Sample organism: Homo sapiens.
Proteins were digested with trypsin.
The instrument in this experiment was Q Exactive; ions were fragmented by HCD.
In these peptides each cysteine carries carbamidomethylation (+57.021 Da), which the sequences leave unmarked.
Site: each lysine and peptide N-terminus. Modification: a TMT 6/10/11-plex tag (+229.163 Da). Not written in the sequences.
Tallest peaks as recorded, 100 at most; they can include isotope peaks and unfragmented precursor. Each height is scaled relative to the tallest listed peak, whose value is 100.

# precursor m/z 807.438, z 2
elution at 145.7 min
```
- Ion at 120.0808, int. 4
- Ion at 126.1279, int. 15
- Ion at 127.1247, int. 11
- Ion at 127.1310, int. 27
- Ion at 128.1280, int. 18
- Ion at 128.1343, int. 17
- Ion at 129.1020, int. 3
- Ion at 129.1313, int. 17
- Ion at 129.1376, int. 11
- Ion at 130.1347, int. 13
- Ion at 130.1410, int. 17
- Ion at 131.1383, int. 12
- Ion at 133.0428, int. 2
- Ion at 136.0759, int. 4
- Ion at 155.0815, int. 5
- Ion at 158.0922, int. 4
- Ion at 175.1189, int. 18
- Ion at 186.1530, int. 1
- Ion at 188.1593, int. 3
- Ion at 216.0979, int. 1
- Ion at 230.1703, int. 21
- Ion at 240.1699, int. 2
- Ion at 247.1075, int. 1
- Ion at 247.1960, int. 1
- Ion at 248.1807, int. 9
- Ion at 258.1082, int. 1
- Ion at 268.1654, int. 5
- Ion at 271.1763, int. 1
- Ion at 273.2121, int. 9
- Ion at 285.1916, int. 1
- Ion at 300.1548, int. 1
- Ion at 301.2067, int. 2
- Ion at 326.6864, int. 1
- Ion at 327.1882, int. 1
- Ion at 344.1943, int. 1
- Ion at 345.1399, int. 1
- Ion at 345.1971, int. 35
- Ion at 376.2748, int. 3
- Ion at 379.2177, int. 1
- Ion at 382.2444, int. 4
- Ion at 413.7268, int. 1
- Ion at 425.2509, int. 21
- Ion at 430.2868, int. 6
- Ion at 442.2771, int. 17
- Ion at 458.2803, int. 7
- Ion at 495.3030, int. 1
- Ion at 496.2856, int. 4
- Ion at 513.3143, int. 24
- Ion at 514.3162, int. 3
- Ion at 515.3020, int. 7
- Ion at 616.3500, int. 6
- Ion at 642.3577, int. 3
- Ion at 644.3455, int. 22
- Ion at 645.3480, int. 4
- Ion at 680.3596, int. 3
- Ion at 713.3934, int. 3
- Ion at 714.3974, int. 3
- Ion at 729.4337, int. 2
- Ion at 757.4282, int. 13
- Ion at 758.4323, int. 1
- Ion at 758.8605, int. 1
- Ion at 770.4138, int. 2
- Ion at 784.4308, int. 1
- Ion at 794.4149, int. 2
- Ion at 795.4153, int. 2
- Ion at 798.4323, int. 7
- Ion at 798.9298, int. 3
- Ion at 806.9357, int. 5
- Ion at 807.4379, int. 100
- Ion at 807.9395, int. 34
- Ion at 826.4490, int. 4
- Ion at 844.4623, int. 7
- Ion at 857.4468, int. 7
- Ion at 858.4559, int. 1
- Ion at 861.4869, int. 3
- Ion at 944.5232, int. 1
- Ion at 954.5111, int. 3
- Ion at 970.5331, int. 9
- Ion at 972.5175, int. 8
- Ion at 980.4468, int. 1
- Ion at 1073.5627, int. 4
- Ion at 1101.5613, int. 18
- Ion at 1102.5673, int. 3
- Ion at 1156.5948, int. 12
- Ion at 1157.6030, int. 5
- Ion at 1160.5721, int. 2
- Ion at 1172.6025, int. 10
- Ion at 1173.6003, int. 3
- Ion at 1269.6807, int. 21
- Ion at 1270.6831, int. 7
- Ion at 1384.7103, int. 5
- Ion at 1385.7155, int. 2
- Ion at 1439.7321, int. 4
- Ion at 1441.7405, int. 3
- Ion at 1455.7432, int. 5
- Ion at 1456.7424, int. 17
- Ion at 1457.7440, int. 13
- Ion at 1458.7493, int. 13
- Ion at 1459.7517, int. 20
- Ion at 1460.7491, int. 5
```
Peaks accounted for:
  175.1189 y1 +R
  442.2771 y4 +PGL
  513.3143 y5 +A
  642.3577 y6 +E
  770.4138 y7 +Q
  857.4468 y8 +S
  970.5331 y9 +L
  1156.5948 y11 +GE
  1269.6807 y12 +L
  345.1971 b1 +D
  458.2803 b2 +L
  515.3020 b3 +G
  644.3455 b4 +E
  757.4282 b5 +L
  844.4623 b6 +S
  972.5175 b7 +Q
  1101.5613 b8 +E
  1172.6025 b9 +A
  158.0922 y1-NH3
  271.1763 y2-NH3
  425.2509 y4-NH3
  496.2856 y5-NH3
  826.4490 b6-H2O
  954.5111 b7-H2O
  430.2868 a2
  616.3500 a4
  729.4337 a5
  944.5232 a7
  1073.5627 a8
  798.4323 precursor-H2O++
  807.4379 precursor++
  155.0815 int PG
  216.0979 int SQ
  258.1082 int QE
  268.1654 int PGL
  300.1548 int LGE
  345.1399 int SQE
  230.1703 intact tag
  126.1279 tag reporter
  127.1247 tag reporter
  127.1310 tag reporter
  128.1280 tag reporter
  128.1343 tag reporter
  129.1313 tag reporter
  129.1376 tag reporter
  130.1347 tag reporter
  130.1410 tag reporter
  131.1383 tag reporter
  514.3162 y5 iso1
  645.3480 b4 iso1
  758.4323 b5 iso1
  798.9298 precursor-H2O++ iso1
  807.9395 precursor++ iso1
  858.4559 y8 iso1
  1102.5673 b8 iso1
  1157.6030 y11 iso1
  1173.6003 b9 iso1
  1270.6831 y12 iso1
Top hit: DLGELSQEAPGLR
ID confidence: very high
Formula: C66[13C]4H117N18[15N]O24
Theoretical neutral mass: 1612.8623 Da
Cleavages seen: 10 of 12
From protein: Pleckstrin homology domain-containing family O member 2 (PLEKHO2, Q8TD55)
Residues: 463-475
Species: Homo sapiens